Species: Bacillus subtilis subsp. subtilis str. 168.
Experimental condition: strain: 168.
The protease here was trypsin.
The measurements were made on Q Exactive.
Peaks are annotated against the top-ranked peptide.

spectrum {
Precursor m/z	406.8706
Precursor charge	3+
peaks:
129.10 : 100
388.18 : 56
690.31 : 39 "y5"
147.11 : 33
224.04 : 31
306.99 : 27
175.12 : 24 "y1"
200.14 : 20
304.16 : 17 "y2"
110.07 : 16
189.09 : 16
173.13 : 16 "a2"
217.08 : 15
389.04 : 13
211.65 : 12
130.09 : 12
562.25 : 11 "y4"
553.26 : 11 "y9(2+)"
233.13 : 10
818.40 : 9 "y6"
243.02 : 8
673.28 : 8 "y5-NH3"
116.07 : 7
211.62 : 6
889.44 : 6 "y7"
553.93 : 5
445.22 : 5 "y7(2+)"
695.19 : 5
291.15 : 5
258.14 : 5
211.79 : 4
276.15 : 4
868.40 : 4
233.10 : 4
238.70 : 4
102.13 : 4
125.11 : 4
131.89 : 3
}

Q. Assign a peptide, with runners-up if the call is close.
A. LSEAKQEEER (secure)